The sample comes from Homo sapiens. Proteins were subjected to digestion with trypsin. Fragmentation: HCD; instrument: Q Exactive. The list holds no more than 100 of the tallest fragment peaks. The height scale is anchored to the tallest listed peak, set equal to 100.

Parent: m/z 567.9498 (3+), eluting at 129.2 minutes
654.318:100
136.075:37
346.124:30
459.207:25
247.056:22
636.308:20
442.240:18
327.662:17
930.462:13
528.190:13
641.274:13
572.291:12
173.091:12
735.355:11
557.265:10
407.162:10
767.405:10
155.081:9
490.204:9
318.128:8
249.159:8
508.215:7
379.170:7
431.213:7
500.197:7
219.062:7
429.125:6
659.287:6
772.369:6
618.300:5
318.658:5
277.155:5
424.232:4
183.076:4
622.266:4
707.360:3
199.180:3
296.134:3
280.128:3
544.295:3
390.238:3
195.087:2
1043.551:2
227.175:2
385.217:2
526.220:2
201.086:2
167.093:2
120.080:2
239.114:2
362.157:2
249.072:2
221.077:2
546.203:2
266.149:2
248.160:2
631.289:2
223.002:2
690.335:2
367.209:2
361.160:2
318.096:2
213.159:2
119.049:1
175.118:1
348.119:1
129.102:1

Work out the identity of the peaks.
129.102 is y1-18 | 136.075 is imm(Y) | 167.093 is internal-GH-28 | 173.091 is a2 | 183.076 is b2-18 | 195.087 is internal-GH | 199.180 is internal-LI-28 | 201.086 is b2 | 213.159 is internal-VL | 219.062 is internal-PC(mmts)-28 | 221.077 is internal-C(mmts)V-28 | 227.175 is internal-LI | 239.114 is internal-HT | 247.056 is internal-PC(mmts) | 248.160 is y2 | 249.072 is internal-C(mmts)V | 249.159 is internal-IY-28 | 277.155 is internal-IY | 280.128 is b3-18 | 296.134 is internal-GHT | 318.096 is internal-APC(mmts) | 318.658 is y6-18(2+) | 327.662 is y6(2+) | 346.124 is internal-PC(mmts)V | 362.157 is internal-C(mmts)VL | 367.209 is y3-18 | 385.217 is y3 | 390.238 is internal-LIY | 424.232 is y4-18 | 429.125 is b4-18 | 442.240 is y4 | 459.207 is internal-PC(mmts)VL | 508.215 is internal-PDGHT | 528.190 is b5-18 | 546.203 is b5 | 557.265 is y5 | 572.291 is internal-PC(mmts)VLI | 631.289 is a6 | 636.308 is y6-18 | 641.274 is b6-18 | 654.318 is y6 | 659.287 is b6 | 735.355 is internal-PC(mmts)VLIY | 767.405 is y7 | 772.369 is b7 | 930.462 is y8 | 1043.551 is y9

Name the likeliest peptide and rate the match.
EAPC(mmts)VLIYIPDGHTK [0.99]

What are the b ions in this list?
b2, b5, b6 and b7.

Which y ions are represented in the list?
y2, y3, y4, y5, y6, y7, y8 and y9.